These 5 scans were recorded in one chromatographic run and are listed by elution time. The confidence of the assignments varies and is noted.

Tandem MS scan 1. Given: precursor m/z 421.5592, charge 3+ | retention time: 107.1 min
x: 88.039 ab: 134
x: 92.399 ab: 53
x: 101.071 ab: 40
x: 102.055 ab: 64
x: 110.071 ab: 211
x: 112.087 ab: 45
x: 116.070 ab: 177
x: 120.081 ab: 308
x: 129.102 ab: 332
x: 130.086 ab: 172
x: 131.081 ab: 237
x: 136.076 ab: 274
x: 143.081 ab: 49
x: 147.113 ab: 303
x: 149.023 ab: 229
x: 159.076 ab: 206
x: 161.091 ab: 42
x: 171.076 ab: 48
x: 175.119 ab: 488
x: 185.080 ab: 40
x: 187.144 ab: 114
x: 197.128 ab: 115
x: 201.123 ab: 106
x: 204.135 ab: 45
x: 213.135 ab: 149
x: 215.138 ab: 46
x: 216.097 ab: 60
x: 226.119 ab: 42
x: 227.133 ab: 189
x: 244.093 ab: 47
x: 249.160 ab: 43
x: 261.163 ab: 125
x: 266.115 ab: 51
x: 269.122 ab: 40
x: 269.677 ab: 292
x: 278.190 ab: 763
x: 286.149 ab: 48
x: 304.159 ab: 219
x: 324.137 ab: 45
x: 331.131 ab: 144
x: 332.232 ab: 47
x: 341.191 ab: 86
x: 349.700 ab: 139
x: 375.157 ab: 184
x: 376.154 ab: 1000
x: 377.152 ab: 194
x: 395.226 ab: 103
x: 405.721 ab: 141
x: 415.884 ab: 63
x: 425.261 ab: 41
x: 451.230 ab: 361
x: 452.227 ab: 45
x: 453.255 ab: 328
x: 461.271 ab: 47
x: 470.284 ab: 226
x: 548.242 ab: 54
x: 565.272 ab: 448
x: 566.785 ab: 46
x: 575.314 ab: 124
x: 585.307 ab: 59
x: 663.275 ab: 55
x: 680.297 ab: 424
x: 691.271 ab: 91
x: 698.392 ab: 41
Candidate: KRGQIDNFER - probable, 95%
Precursor neutral mass: 1261.656 Da; Order taken from the database: K1-Q4
Peak assignments:
x: 88.039 ab: 134 assignment: immonium D
x: 92.399 ab: 53 assignment: n/a
x: 101.071 ab: 40 assignment: immonium Q
x: 102.055 ab: 64 assignment: immonium E
x: 110.071 ab: 211 assignment: n/a
x: 112.087 ab: 45 assignment: immonium R-NH3
x: 116.070 ab: 177 assignment: n/a
x: 120.081 ab: 308 assignment: immonium F
x: 129.102 ab: 332 assignment: n/a
x: 130.086 ab: 172 assignment: n/a
x: 131.081 ab: 237 assignment: n/a
x: 136.076 ab: 274 assignment: n/a
x: 143.081 ab: 49 assignment: n/a
x: 147.113 ab: 303 assignment: n/a
x: 149.023 ab: 229 assignment: n/a
x: 159.076 ab: 206 assignment: n/a
x: 161.091 ab: 42 assignment: n/a
x: 171.076 ab: 48 assignment: n/a
x: 175.119 ab: 488 assignment: y1
x: 185.080 ab: 40 assignment: n/a
x: 187.144 ab: 114 assignment: n/a
x: 197.128 ab: 115 assignment: n/a
x: 201.123 ab: 106 assignment: n/a
x: 204.135 ab: 45 assignment: n/a
x: 213.135 ab: 149 assignment: n/a
x: 215.138 ab: 46 assignment: n/a
x: 216.097 ab: 60 assignment: n/a
x: 226.119 ab: 42 assignment: y3^2
x: 227.133 ab: 189 assignment: b4-NH3^2
x: 244.093 ab: 47 assignment: n/a
x: 249.160 ab: 43 assignment: n/a
x: 261.163 ab: 125 assignment: n/a
x: 266.115 ab: 51 assignment: n/a
x: 269.122 ab: 40 assignment: n/a
x: 269.677 ab: 292 assignment: n/a
x: 278.190 ab: 763 assignment: n/a
x: 286.149 ab: 48 assignment: y2-H2O
x: 304.159 ab: 219 assignment: y2
x: 324.137 ab: 45 assignment: n/a
x: 331.131 ab: 144 assignment: n/a
x: 332.232 ab: 47 assignment: n/a
x: 341.191 ab: 86 assignment: b6-NH3^2
x: 349.700 ab: 139 assignment: b6^2
x: 375.157 ab: 184 assignment: n/a
x: 376.154 ab: 1000 assignment: n/a
x: 377.152 ab: 194 assignment: n/a
x: 395.226 ab: 103 assignment: n/a
x: 405.721 ab: 141 assignment: n/a
x: 415.884 ab: 63 assignment: precursor-NH3^3
x: 425.261 ab: 41 assignment: n/a
x: 451.230 ab: 361 assignment: y3
x: 452.227 ab: 45 assignment: n/a
x: 453.255 ab: 328 assignment: b4-NH3
x: 461.271 ab: 47 assignment: n/a
x: 470.284 ab: 226 assignment: b4
x: 548.242 ab: 54 assignment: y4-NH3
x: 565.272 ab: 448 assignment: y4
x: 566.785 ab: 46 assignment: n/a
x: 575.314 ab: 124 assignment: n/a
x: 585.307 ab: 59 assignment: n/a
x: 663.275 ab: 55 assignment: y5-NH3
x: 680.297 ab: 424 assignment: y5
x: 691.271 ab: 91 assignment: n/a
x: 698.392 ab: 41 assignment: b6

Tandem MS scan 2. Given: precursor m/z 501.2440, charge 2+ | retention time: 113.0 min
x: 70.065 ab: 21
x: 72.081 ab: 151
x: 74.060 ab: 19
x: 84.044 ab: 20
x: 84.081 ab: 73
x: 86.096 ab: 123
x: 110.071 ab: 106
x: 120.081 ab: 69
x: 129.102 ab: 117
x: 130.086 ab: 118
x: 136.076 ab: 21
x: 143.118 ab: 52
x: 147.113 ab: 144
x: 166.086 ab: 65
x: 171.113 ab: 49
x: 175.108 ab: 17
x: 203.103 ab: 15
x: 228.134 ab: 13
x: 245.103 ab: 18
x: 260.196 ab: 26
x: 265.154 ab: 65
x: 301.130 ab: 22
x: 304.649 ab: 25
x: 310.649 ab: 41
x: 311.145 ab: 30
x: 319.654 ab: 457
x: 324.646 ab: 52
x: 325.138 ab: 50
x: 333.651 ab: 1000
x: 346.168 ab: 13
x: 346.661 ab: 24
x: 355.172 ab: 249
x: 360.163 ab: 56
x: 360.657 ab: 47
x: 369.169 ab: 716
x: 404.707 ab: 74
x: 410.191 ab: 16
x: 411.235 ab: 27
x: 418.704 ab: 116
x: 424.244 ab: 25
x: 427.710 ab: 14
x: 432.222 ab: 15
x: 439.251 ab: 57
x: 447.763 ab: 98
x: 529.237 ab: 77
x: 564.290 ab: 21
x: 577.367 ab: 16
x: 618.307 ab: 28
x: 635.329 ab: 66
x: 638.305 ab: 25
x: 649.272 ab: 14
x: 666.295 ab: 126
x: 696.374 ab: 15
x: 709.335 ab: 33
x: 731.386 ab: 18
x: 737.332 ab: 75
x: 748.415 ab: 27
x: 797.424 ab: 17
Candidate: ERENHAVF - likely, 80%
Precursor neutral mass: 1000.473 Da
Peak assignments:
x: 70.065 ab: 21 assignment: n/a
x: 72.081 ab: 151 assignment: immonium V
x: 74.060 ab: 19 assignment: n/a
x: 84.044 ab: 20 assignment: immonium E-H2O
x: 84.081 ab: 73 assignment: n/a
x: 86.096 ab: 123 assignment: n/a
x: 110.071 ab: 106 assignment: immonium H
x: 120.081 ab: 69 assignment: immonium F
x: 129.102 ab: 117 assignment: n/a
x: 130.086 ab: 118 assignment: n/a
x: 136.076 ab: 21 assignment: n/a
x: 143.118 ab: 52 assignment: internal-AV-CO
x: 147.113 ab: 144 assignment: n/a
x: 166.086 ab: 65 assignment: y1
x: 171.113 ab: 49 assignment: internal-AV
x: 175.108 ab: 17 assignment: n/a
x: 203.103 ab: 15 assignment: n/a
x: 228.134 ab: 13 assignment: n/a
x: 245.103 ab: 18 assignment: n/a
x: 260.196 ab: 26 assignment: n/a
x: 265.154 ab: 65 assignment: y2
x: 301.130 ab: 22 assignment: n/a
x: 304.649 ab: 25 assignment: n/a
x: 310.649 ab: 41 assignment: n/a
x: 311.145 ab: 30 assignment: n/a
x: 319.654 ab: 457 assignment: n/a
x: 324.646 ab: 52 assignment: b5-H2O^2
x: 325.138 ab: 50 assignment: b5-NH3^2
x: 333.651 ab: 1000 assignment: b5^2
x: 346.168 ab: 13 assignment: n/a
x: 346.661 ab: 24 assignment: n/a
x: 355.172 ab: 249 assignment: n/a
x: 360.163 ab: 56 assignment: b6-H2O^2
x: 360.657 ab: 47 assignment: b6-NH3^2
x: 369.169 ab: 716 assignment: b6^2
x: 404.707 ab: 74 assignment: n/a
x: 410.191 ab: 16 assignment: b7-NH3^2
x: 411.235 ab: 27 assignment: n/a
x: 418.704 ab: 116 assignment: b7^2
x: 424.244 ab: 25 assignment: n/a
x: 427.710 ab: 14 assignment: n/a
x: 432.222 ab: 15 assignment: n/a
x: 439.251 ab: 57 assignment: n/a
x: 447.763 ab: 98 assignment: n/a
x: 529.237 ab: 77 assignment: b4
x: 564.290 ab: 21 assignment: n/a
x: 577.367 ab: 16 assignment: n/a
x: 618.307 ab: 28 assignment: n/a
x: 635.329 ab: 66 assignment: n/a
x: 638.305 ab: 25 assignment: a5
x: 649.272 ab: 14 assignment: b5-NH3
x: 666.295 ab: 126 assignment: b5
x: 696.374 ab: 15 assignment: n/a
x: 709.335 ab: 33 assignment: a6
x: 731.386 ab: 18 assignment: n/a
x: 737.332 ab: 75 assignment: b6
x: 748.415 ab: 27 assignment: n/a
x: 797.424 ab: 17 assignment: n/a

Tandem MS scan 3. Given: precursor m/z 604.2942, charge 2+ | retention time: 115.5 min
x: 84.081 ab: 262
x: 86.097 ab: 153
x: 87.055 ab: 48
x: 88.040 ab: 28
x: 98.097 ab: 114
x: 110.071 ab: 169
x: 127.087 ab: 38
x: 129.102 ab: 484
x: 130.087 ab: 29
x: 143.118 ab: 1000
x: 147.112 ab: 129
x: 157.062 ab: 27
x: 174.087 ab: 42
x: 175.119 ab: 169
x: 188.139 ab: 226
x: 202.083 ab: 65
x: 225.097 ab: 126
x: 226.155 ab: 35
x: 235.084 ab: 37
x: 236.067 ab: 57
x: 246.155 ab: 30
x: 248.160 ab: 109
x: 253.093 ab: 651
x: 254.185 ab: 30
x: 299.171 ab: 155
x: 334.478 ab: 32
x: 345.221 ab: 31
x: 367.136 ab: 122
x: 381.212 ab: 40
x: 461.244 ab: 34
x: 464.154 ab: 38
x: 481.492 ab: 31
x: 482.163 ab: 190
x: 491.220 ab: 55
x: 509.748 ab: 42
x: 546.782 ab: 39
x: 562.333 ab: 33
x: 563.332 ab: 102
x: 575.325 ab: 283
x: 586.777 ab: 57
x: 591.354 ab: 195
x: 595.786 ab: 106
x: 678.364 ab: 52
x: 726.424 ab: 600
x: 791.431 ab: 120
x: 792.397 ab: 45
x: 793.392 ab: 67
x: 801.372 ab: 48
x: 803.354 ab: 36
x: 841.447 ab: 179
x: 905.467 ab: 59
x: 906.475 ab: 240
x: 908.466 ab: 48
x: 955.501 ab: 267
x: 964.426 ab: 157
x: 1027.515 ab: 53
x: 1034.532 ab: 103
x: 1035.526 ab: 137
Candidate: DHNDPNGLVAR - confident, 99%
Precursor neutral mass: 1206.574 Da; Order taken from the database: P5-L8
Peak assignments:
x: 84.081 ab: 262 assignment: n/a
x: 86.097 ab: 153 assignment: immonium L/I
x: 87.055 ab: 48 assignment: immonium N
x: 88.040 ab: 28 assignment: a1
x: 98.097 ab: 114 assignment: n/a
x: 110.071 ab: 169 assignment: immonium H
x: 127.087 ab: 38 assignment: n/a
x: 129.102 ab: 484 assignment: n/a
x: 130.087 ab: 29 assignment: n/a
x: 143.118 ab: 1000 assignment: n/a
x: 147.112 ab: 129 assignment: n/a
x: 157.062 ab: 27 assignment: n/a
x: 174.087 ab: 42 assignment: n/a
x: 175.119 ab: 169 assignment: y1
x: 188.139 ab: 226 assignment: n/a
x: 202.083 ab: 65 assignment: n/a
x: 225.097 ab: 126 assignment: a2
x: 226.155 ab: 35 assignment: n/a
x: 235.084 ab: 37 assignment: b2-H2O
x: 236.067 ab: 57 assignment: n/a
x: 246.155 ab: 30 assignment: y2
x: 248.160 ab: 109 assignment: n/a
x: 253.093 ab: 651 assignment: b2
x: 254.185 ab: 30 assignment: n/a
x: 299.171 ab: 155 assignment: n/a
x: 334.478 ab: 32 assignment: n/a
x: 345.221 ab: 31 assignment: y3
x: 367.136 ab: 122 assignment: b3
x: 381.212 ab: 40 assignment: n/a
x: 461.244 ab: 34 assignment: n/a
x: 464.154 ab: 38 assignment: b4-H2O
x: 481.492 ab: 31 assignment: n/a
x: 482.163 ab: 190 assignment: b4
x: 491.220 ab: 55 assignment: n/a
x: 509.748 ab: 42 assignment: n/a
x: 546.782 ab: 39 assignment: y10^2
x: 562.333 ab: 33 assignment: n/a
x: 563.332 ab: 102 assignment: n/a
x: 575.325 ab: 283 assignment: n/a
x: 586.777 ab: 57 assignment: n/a
x: 591.354 ab: 195 assignment: n/a
x: 595.786 ab: 106 assignment: precursor-NH3^2
x: 678.364 ab: 52 assignment: n/a
x: 726.424 ab: 600 assignment: y7
x: 791.431 ab: 120 assignment: n/a
x: 792.397 ab: 45 assignment: n/a
x: 793.392 ab: 67 assignment: n/a
x: 801.372 ab: 48 assignment: n/a
x: 803.354 ab: 36 assignment: n/a
x: 841.447 ab: 179 assignment: y8
x: 905.467 ab: 59 assignment: n/a
x: 906.475 ab: 240 assignment: n/a
x: 908.466 ab: 48 assignment: n/a
x: 955.501 ab: 267 assignment: y9
x: 964.426 ab: 157 assignment: n/a
x: 1027.515 ab: 53 assignment: n/a
x: 1034.532 ab: 103 assignment: n/a
x: 1035.526 ab: 137 assignment: n/a

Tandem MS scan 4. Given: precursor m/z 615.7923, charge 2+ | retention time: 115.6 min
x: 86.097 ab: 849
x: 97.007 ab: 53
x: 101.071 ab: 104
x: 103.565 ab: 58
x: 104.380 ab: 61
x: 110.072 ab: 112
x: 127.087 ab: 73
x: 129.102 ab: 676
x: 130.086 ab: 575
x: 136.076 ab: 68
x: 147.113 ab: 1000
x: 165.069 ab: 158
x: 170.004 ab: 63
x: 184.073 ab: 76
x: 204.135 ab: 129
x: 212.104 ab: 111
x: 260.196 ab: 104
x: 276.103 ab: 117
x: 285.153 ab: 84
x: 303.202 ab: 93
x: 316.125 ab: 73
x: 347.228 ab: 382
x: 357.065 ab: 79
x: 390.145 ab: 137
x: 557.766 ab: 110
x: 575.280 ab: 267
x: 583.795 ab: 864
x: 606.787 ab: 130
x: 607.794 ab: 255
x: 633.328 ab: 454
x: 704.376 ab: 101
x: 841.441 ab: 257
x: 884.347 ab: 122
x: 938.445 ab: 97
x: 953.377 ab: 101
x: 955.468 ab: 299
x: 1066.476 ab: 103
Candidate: M[Oxidation]QNHDLESIK - confident, 99%
Precursor neutral mass: 1229.570 Da; Order taken from the database: M1-Q2, D5-E7
Peak assignments:
x: 86.097 ab: 849 assignment: immonium L/I
x: 97.007 ab: 53 assignment: n/a
x: 101.071 ab: 104 assignment: immonium Q
x: 103.565 ab: 58 assignment: n/a
x: 104.380 ab: 61 assignment: n/a
x: 110.072 ab: 112 assignment: immonium H
x: 127.087 ab: 73 assignment: n/a
x: 129.102 ab: 676 assignment: y1-H2O
x: 130.086 ab: 575 assignment: y1-NH3
x: 136.076 ab: 68 assignment: n/a
x: 147.113 ab: 1000 assignment: y1
x: 165.069 ab: 158 assignment: n/a
x: 170.004 ab: 63 assignment: n/a
x: 184.073 ab: 76 assignment: n/a
x: 204.135 ab: 129 assignment: n/a
x: 212.104 ab: 111 assignment: b2-CH4SO
x: 260.196 ab: 104 assignment: y2
x: 276.103 ab: 117 assignment: b2
x: 285.153 ab: 84 assignment: n/a
x: 303.202 ab: 93 assignment: n/a
x: 316.125 ab: 73 assignment: n/a
x: 347.228 ab: 382 assignment: y3
x: 357.065 ab: 79 assignment: n/a
x: 390.145 ab: 137 assignment: b3
x: 557.766 ab: 110 assignment: n/a
x: 575.280 ab: 267 assignment: n/a
x: 583.795 ab: 864 assignment: precursor-CH4SO^2
x: 606.787 ab: 130 assignment: precursor-H2O^2
x: 607.794 ab: 255 assignment: n/a
x: 633.328 ab: 454 assignment: n/a
x: 704.376 ab: 101 assignment: y6
x: 841.441 ab: 257 assignment: y7
x: 884.347 ab: 122 assignment: b7
x: 938.445 ab: 97 assignment: y8-NH3
x: 953.377 ab: 101 assignment: b8-H2O
x: 955.468 ab: 299 assignment: y8
x: 1066.476 ab: 103 assignment: b9-H2O

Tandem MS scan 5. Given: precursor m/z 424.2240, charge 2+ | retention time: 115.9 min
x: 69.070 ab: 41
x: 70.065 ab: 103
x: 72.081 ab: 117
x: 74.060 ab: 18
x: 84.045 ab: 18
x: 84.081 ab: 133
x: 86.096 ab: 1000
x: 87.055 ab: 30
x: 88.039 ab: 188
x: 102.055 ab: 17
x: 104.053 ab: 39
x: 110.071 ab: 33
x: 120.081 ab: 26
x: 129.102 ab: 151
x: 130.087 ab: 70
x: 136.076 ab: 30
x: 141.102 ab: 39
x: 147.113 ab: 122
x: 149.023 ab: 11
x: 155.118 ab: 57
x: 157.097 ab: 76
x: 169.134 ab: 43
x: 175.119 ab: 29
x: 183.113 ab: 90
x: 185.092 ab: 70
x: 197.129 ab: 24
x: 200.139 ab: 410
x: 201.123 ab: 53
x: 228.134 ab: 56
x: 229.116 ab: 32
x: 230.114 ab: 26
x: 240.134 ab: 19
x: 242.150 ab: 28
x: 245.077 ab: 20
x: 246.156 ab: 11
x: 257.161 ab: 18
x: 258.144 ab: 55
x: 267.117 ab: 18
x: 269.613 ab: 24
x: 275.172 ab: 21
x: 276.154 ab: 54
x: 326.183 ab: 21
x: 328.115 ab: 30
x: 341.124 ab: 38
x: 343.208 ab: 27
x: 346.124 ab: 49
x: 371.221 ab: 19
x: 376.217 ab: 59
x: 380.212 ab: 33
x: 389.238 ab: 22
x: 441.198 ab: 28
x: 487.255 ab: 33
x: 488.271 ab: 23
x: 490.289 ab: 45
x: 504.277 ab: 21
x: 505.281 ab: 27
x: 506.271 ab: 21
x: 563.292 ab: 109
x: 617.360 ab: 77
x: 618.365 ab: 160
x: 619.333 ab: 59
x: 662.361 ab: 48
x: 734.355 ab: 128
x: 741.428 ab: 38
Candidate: IDETLEK - confident, 99%
Precursor neutral mass: 846.433 Da; Order taken from the database: none
Peak assignments:
x: 69.070 ab: 41 assignment: n/a
x: 70.065 ab: 103 assignment: n/a
x: 72.081 ab: 117 assignment: n/a
x: 74.060 ab: 18 assignment: immonium T
x: 84.045 ab: 18 assignment: immonium E-H2O
x: 84.081 ab: 133 assignment: immonium K-NH3
x: 86.096 ab: 1000 assignment: immonium L/I
x: 87.055 ab: 30 assignment: n/a
x: 88.039 ab: 188 assignment: immonium D
x: 102.055 ab: 17 assignment: immonium E
x: 104.053 ab: 39 assignment: n/a
x: 110.071 ab: 33 assignment: n/a
x: 120.081 ab: 26 assignment: n/a
x: 129.102 ab: 151 assignment: y1-H2O
x: 130.087 ab: 70 assignment: y1-NH3
x: 136.076 ab: 30 assignment: n/a
x: 141.102 ab: 39 assignment: n/a
x: 147.113 ab: 122 assignment: y1
x: 149.023 ab: 11 assignment: n/a
x: 155.118 ab: 57 assignment: n/a
x: 157.097 ab: 76 assignment: n/a
x: 169.134 ab: 43 assignment: n/a
x: 175.119 ab: 29 assignment: n/a
x: 183.113 ab: 90 assignment: n/a
x: 185.092 ab: 70 assignment: n/a
x: 197.129 ab: 24 assignment: n/a
x: 200.139 ab: 410 assignment: n/a
x: 201.123 ab: 53 assignment: a2
x: 228.134 ab: 56 assignment: n/a
x: 229.116 ab: 32 assignment: b2
x: 230.114 ab: 26 assignment: n/a
x: 240.134 ab: 19 assignment: n/a
x: 242.150 ab: 28 assignment: n/a
x: 245.077 ab: 20 assignment: n/a
x: 246.156 ab: 11 assignment: n/a
x: 257.161 ab: 18 assignment: n/a
x: 258.144 ab: 55 assignment: y2-H2O
x: 267.117 ab: 18 assignment: n/a
x: 269.613 ab: 24 assignment: n/a
x: 275.172 ab: 21 assignment: n/a
x: 276.154 ab: 54 assignment: y2
x: 326.183 ab: 21 assignment: n/a
x: 328.115 ab: 30 assignment: internal-DET-H2O
x: 341.124 ab: 38 assignment: n/a
x: 343.208 ab: 27 assignment: n/a
x: 346.124 ab: 49 assignment: internal-DET
x: 371.221 ab: 19 assignment: n/a
x: 376.217 ab: 59 assignment: n/a
x: 380.212 ab: 33 assignment: n/a
x: 389.238 ab: 22 assignment: y3
x: 441.198 ab: 28 assignment: b4-H2O
x: 487.255 ab: 33 assignment: n/a
x: 488.271 ab: 23 assignment: n/a
x: 490.289 ab: 45 assignment: y4
x: 504.277 ab: 21 assignment: n/a
x: 505.281 ab: 27 assignment: n/a
x: 506.271 ab: 21 assignment: n/a
x: 563.292 ab: 109 assignment: n/a
x: 617.360 ab: 77 assignment: n/a
x: 618.365 ab: 160 assignment: n/a
x: 619.333 ab: 59 assignment: y5
x: 662.361 ab: 48 assignment: n/a
x: 734.355 ab: 128 assignment: y6
x: 741.428 ab: 38 assignment: n/a

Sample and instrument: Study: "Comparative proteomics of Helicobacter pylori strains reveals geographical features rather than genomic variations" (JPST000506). Conditions of this sample: organism: Helicobacter pylori. The proteins were cleaved with trypsin.